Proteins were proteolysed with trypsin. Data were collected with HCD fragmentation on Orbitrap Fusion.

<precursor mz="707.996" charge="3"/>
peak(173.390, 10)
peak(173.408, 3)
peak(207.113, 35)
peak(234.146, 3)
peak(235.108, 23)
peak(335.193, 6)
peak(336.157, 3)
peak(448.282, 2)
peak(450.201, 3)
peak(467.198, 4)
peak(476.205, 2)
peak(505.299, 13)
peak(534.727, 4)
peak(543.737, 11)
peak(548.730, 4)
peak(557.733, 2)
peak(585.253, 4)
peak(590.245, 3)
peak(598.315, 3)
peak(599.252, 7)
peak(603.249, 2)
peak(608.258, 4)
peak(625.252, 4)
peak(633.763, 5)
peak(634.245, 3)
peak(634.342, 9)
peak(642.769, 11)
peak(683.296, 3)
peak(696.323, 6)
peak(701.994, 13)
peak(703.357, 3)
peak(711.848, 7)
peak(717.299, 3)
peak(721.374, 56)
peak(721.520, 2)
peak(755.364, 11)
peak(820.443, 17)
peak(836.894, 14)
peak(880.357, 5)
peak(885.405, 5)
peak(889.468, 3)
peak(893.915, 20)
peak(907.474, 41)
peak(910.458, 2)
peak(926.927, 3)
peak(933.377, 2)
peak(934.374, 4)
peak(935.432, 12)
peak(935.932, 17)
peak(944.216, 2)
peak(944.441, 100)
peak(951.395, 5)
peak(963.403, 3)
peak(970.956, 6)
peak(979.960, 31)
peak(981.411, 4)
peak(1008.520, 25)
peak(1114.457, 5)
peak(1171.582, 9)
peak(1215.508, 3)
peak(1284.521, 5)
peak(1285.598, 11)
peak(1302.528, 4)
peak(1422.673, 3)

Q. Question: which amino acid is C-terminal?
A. Lysine, written K.

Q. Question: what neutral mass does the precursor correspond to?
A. 2120.966 Da [(m/z − 1.00728) × 3].

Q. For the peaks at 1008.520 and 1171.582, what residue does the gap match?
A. Spacing 163.062 -> tyrosine (Y), residue mass 163.063.

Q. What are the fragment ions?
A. 234.146 y2 +SK | 335.193 y3 +T | 448.282 y4 +L | 505.299 y5 +G | 634.342 y6 +E | 721.374 y7 +S | 820.443 y8 +V | 907.474 y9 +S | 1008.520 y10 +T | 1171.582 y11 +Y | 711.848 y13²⁺ +HN | 755.364 y14²⁺ +S | 836.894 y15²⁺ +Y | 893.915 y16²⁺ +N | 944.441 y17²⁺ +T | 979.960 y18²⁺ +A | 235.108 b2 +YA | 336.157 b3 +T | 450.201 b4 +N | 951.395 b8 | 476.205 b8²⁺ | 1114.457 b9 +Y | 557.733 b9²⁺ | 1215.508 b10 +T | 608.258 b10²⁺ | 1302.528 b11 +S | 703.357 y7-H2O | 889.468 y9-H2O | 935.432 y17-H2O²⁺ | 970.956 y18-H2O²⁺ | 933.377 b8-H2O | 934.374 b8-NH3 | 467.198 b8-H2O²⁺ | 548.730 b9-H2O²⁺ | 599.252 b10-H2O²⁺ | 1284.521 b11-H2O | 642.769 b11-H2O²⁺ | 207.113 a2 | 701.994 p-H2O³⁺ | 935.932 y17-H2O²⁺+i

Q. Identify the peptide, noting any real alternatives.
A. YATNYSHNYTSVSEGLTSK
Assignment confidence: 99%
Not ruled out: none

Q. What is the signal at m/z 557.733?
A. What appears at m/z 557.733 is b9²⁺, namely the first 9 residues (YATNYSHNY), charge 2+.

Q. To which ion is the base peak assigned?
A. The ion y17²⁺ accounts for m/z 944.441: the last 17 residues (TNYSHNYTSVSEGLTSK), charge 2+.